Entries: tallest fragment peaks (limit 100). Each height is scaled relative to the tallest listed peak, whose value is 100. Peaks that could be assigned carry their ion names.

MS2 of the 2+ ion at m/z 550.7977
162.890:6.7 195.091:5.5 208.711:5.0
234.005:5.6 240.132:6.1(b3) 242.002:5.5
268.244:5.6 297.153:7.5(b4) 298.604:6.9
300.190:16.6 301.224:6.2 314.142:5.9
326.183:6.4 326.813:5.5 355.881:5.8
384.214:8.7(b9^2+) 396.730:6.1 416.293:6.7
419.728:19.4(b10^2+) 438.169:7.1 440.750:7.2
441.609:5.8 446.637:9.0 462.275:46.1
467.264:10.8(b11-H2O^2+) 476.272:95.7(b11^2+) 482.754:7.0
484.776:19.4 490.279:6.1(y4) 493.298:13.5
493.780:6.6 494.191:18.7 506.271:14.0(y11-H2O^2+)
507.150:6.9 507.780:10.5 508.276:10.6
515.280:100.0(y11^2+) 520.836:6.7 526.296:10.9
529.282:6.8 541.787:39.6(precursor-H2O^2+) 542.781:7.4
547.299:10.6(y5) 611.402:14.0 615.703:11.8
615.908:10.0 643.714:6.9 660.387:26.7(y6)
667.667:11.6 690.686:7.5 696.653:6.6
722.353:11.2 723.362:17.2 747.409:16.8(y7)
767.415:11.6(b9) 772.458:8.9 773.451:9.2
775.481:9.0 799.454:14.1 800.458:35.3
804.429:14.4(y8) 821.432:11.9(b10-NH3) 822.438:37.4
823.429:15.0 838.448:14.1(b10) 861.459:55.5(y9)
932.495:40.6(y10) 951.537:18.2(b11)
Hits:
#1 APAGGSLGRALM, very high, 99%
Modified residues: none | Molecular formula: C46H81N15O14S | Calculated mass: 1099.5808 Da | Matched intensity: 50% | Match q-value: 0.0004 | From protein: Large subunit GTPase 1 homolog (LSG1, Q9H089) | Position in protein: 6-17 | Observed mass: 1099.581 Da

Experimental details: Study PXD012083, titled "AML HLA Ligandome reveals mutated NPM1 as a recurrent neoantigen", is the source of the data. Taxonomy: Homo sapiens. Sample conditions: material: peripheral blood mononuclear cells; clinical group: acute myeloid leukemia; extract: HLA-bound peptides (immunoprecipitation). Undigested sample; no protease applied. Fragmented by CID.